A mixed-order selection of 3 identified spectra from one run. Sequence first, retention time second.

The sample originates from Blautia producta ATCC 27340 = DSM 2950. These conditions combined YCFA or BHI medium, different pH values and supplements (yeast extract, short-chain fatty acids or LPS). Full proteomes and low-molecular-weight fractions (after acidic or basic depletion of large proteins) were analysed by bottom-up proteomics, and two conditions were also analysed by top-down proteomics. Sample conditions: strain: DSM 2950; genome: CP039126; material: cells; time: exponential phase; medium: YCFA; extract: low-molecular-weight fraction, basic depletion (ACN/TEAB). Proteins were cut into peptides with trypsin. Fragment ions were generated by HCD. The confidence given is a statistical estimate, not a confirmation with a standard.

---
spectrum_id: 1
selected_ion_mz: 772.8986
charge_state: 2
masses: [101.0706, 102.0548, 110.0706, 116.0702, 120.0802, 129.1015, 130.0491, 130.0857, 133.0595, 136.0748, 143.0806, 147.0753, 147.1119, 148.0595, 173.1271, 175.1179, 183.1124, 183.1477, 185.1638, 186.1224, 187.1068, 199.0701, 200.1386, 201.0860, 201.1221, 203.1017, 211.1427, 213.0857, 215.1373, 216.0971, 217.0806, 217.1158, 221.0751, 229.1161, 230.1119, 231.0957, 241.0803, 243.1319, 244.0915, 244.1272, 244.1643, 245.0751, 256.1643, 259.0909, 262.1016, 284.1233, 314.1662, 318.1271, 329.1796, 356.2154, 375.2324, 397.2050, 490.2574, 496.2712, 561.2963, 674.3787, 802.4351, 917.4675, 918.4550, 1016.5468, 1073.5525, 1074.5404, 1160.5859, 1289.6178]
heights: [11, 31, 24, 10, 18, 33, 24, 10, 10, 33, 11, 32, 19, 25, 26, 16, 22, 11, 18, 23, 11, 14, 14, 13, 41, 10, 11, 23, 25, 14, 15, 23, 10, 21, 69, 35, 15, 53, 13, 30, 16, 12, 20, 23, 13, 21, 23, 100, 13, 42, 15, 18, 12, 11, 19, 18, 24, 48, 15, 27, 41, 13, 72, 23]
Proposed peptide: AALESGVN[Deamidated]QLADTVR
Posterior probability: 95%
Could also be: -
Peak annotations:
- Imm-Q, 101.0706
- Imm-E, 102.0548
- b2+, 143.0806
- y1+, 175.1179
- internal SGV, 244.1272
- b3+, 256.1643
- y3+, 375.2324
- y4+, 490.2574
- y5+, 561.2963
- y6+, 674.3787
- y7+, 802.4351
- y8+, 917.4675
- y10+, 1073.5525
- y11+, 1160.5859
- y12+, 1289.6178
Elution time: 78.8 minutes

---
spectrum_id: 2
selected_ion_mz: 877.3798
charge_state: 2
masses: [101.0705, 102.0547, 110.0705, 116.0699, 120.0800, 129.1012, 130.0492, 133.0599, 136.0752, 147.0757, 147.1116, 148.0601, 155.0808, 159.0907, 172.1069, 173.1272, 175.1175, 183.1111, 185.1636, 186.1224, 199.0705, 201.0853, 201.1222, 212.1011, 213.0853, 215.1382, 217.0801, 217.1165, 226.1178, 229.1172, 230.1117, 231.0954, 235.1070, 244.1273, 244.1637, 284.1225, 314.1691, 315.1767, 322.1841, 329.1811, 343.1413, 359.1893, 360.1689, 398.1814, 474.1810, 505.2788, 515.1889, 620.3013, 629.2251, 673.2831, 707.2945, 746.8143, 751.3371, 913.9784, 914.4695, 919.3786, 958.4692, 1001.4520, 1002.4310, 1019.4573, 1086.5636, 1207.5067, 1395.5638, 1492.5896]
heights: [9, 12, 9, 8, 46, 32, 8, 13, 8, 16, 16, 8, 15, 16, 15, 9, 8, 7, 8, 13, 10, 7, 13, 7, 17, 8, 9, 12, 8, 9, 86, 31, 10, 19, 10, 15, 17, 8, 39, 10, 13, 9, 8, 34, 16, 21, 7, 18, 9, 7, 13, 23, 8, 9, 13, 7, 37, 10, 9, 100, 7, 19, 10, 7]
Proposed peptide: GGFPGMGMPGNMN[Deamidated]NLMK
Posterior probability: 95%
Could also be: GGFPGMGMPGNMNN[Deamidated]LMK - 5%
Peak annotations for the first candidate:
- Imm-F, 120.0800
- y1-H2O+, 129.1012
- y1+, 147.1116
- internal PGMG, 343.1413
- b5-H2O+, 398.1814
- internal PGMGM, 474.1810
- y4+, 505.2788
- internal PGNMN[Deamidated], 515.1889
- y5+, 620.3013
- internal PGNMN[Deamidated]N, 629.2251
- y14++, 746.8143
- y6+, 751.3371
- y9-NH3+, 1002.4310
- y9+, 1019.4573
- y11+, 1207.5067
- y13+, 1395.5638
Elution time: 95.9 minutes

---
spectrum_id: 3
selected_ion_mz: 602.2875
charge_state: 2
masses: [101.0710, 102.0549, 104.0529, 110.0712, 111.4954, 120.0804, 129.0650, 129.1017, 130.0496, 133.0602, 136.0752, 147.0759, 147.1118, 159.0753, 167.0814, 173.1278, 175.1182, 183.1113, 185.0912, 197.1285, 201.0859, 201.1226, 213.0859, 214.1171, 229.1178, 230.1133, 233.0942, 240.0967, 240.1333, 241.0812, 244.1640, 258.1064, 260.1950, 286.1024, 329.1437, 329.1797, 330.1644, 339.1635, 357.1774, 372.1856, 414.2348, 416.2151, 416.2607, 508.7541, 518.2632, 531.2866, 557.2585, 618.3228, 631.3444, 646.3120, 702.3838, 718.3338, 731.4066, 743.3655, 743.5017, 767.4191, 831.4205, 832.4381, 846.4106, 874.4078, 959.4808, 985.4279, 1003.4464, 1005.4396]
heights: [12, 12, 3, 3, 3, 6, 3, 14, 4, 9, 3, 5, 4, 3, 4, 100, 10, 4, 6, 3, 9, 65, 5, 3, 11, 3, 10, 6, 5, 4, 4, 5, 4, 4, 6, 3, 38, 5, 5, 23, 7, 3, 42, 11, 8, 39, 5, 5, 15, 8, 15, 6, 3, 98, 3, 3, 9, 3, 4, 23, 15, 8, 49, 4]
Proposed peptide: TVEMPDN[Deamidated]AAVR
Posterior probability: 99%
Could also be: -
Peak annotations:
- Imm-E, 102.0549
- Imm-M, 104.0529
- a2+, 173.1278
- y1+, 175.1182
- b2-H2O+, 183.1113
- internal PD-CO, 185.0912
- b2+, 201.1226
- internal PD, 213.0859
- internal VE, 229.1178
- internal N[Deamidated]AA, 258.1064
- b3+, 330.1644
- internal N[Deamidated]AAV, 357.1774
- y7++, 372.1856
- y4+, 416.2607
- y5+, 531.2866
- y6+, 646.3120
- y7+, 743.3655
- y8+, 874.4078
- y9-H2O+, 985.4279
- y9+, 1003.4464
Elution time: 51.6 minutes